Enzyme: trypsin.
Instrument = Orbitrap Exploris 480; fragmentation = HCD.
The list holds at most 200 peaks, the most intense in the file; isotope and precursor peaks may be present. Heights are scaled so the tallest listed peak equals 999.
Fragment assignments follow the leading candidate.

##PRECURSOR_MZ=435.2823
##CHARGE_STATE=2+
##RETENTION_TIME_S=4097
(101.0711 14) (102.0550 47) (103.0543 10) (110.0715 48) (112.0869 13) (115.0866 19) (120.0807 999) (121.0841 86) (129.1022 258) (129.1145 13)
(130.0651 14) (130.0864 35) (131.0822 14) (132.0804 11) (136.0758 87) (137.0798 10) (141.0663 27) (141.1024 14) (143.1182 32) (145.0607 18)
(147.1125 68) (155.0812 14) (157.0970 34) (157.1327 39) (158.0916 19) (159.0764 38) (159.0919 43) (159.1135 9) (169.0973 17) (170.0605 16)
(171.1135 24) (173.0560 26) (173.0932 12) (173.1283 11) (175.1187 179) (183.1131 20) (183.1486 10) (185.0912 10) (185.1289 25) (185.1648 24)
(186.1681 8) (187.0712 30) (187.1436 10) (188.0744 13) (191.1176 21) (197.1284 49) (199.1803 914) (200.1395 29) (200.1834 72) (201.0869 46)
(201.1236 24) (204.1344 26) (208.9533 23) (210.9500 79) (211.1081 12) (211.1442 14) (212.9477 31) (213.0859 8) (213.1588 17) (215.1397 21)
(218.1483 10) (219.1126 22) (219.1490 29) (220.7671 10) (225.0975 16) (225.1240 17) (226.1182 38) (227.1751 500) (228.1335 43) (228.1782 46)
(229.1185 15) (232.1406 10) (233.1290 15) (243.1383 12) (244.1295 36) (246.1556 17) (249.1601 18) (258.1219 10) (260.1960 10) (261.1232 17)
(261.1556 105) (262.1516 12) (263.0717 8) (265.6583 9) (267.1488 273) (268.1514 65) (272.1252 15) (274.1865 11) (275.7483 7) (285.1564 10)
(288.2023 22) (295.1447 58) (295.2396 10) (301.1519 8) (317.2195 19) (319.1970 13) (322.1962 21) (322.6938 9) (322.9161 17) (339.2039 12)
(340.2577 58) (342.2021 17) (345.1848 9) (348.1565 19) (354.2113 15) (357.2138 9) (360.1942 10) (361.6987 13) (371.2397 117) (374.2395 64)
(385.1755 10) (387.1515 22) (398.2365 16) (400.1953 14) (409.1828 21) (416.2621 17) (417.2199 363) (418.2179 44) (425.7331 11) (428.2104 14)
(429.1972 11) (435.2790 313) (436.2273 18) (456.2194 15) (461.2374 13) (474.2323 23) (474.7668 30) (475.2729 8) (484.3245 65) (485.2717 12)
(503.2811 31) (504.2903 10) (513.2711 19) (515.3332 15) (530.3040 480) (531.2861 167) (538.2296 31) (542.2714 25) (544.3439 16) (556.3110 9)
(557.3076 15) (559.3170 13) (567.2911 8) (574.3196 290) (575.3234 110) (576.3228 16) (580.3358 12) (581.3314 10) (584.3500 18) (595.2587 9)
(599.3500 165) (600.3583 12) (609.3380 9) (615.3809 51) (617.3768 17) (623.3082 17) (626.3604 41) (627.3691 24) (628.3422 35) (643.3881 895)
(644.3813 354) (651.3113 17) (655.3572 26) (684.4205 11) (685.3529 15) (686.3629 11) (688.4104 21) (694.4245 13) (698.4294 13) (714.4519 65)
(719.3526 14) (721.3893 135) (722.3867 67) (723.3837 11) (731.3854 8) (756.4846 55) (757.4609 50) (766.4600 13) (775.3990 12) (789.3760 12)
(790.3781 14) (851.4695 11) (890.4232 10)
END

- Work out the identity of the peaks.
  199.1803 → a2
643.3881 → y6
227.1751 → b2
530.3040 → y5
417.2199 → y4
435.2790 → prec²⁺
175.1187 → y1
200.1834 → a2 iso1
340.2577 → b3
228.1782 → b2 iso1
626.3604 → y6-NH3
143.1182 → internal IG-CO
627.3691 → y6-NH3 iso1
171.1135 → internal IG
322.1962 → y6²⁺
158.0916 → y1-NH3
246.1556 → y2
398.2365 → internal IIGN
400.1953 → y4-NH3
112.0869 → imm. R-NH3
129.1145 → imm. R
285.1564 → internal IGN
360.1942 → y3
265.6583 → y5²⁺

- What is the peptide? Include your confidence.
  LIIIGNAR, very strong, 99%
Looks chimeric with: FFAELNK, 2+, precursor 434.73. Ions: y1 147.1125, y2 261.1556, b2 295.1447, y3 374.2395, y4 503.2811, y5 574.3196, y6 721.3893